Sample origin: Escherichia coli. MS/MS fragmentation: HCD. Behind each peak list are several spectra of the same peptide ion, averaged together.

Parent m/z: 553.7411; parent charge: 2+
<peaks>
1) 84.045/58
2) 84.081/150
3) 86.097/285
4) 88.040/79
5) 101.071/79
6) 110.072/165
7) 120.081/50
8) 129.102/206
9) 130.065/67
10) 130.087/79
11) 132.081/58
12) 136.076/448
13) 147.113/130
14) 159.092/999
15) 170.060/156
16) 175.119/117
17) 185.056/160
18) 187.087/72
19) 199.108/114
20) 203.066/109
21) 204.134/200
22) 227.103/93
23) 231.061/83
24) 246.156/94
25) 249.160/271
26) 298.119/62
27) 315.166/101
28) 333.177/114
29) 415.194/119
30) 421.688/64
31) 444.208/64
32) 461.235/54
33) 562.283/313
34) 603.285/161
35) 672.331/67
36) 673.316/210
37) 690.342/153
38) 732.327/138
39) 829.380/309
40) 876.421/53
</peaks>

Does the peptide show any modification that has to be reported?
None.

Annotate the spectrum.
84.045: immonium E-18, 84.081: immonium K-17, 88.040: a(1), 101.071: immonium Q, 129.102: y(1)-18, 130.087: y(1)-17, 147.113: y(1), 159.092: immonium W, 203.066: a(2), 204.134: y(2), 231.061: b(2), 315.166: y(3)-18, 333.177: y(3), 444.208: y(4)-17, 461.235: y(4), 562.283: y(5), 672.331: y(6)-18, 673.316: y(6)-17, 690.342: y(6), 876.421: y(7)

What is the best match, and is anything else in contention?
1. DDWQTQEGK (confident, 99%)

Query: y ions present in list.
y1, y2, y3, y4, y5, y6 and y7.

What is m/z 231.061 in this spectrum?
What appears at m/z 231.061 is b(2), namely the first 2 residues (DD), charge 1+.

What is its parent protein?
AsmA family protein YicH (yicH, P31433), residues 285 to 293.